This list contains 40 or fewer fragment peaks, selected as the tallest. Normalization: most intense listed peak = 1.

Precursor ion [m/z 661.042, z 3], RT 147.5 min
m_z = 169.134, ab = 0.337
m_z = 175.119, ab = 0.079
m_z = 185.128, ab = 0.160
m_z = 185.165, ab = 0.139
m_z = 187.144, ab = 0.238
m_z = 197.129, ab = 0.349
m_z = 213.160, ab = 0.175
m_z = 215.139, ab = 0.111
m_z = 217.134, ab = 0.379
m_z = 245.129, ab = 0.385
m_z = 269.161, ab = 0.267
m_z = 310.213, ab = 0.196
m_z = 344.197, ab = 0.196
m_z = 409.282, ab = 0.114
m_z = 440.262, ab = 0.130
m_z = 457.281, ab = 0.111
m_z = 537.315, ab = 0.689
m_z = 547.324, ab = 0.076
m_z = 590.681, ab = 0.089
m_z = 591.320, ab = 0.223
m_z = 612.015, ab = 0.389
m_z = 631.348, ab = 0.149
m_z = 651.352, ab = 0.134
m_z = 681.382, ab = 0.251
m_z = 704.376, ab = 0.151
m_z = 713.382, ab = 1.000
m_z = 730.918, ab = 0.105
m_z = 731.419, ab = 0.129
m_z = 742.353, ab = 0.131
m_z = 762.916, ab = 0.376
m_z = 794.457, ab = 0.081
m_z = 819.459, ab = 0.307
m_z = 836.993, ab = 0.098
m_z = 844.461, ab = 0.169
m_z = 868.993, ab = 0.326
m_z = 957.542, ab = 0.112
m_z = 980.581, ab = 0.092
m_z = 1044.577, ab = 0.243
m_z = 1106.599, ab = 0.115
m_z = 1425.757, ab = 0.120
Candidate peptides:
  FPVIVPFHSLNVSM(+15.99)LVR(+10.01) (confidence 99%)
Mods: oxidation on M14 and a heavy SILAC label on R17; Explained intensity: 76%; Bonds covered: 11 of 16; Protein: Caseinolytic protease chaperone subunit, isoform C (ClpX, A0A0B4LID7); Location: 535-551; Species: Drosophila melanogaster; Precursor neutral mass: 1980.104 Da; Order not fixed by the main ion series: P6-F7, N11-V12, S13-V16
Peak labels: 169.134 int PV-CO | 185.128 y1 | 185.165 int VI-CO | 197.129 int PV | 213.160 int VI | 217.134 a2 | 245.129 b2 | 310.213 int PVI | 344.197 b3 | 409.282 int PVIV | 457.281 b4 | 591.320 y10++ | 612.015 y16+++ | 631.348 y5 | 681.382 y12-CH4SO++ | 704.376 y12-H2O++ | 713.382 y12++ | 730.918 y13-CH4SO++ | 731.419 y13-CH4SO++ 13C | 762.916 y13++ | 819.459 y14++ | 836.993 y15-CH4SO++ | 844.461 y7 | 868.993 y15++ | 957.542 y8 | 980.581 y9-CH4SO | 1044.577 y9 | 1425.757 y12

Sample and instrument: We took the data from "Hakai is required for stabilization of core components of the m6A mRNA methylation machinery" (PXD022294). Material from Drosophila melanogaster was analysed. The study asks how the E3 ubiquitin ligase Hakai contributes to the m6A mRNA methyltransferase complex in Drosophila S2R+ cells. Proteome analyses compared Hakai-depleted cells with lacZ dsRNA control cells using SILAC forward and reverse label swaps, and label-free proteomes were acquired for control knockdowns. Conditions of this sample: strain: S2R+; material: cells; silac mix: Hakai knockdown (heavy) vs lacZ control knockdown (light), forward. Proteins were digested with trypsin. Peptides were fragmented with HCD and the spectra were recorded on Q Exactive Plus.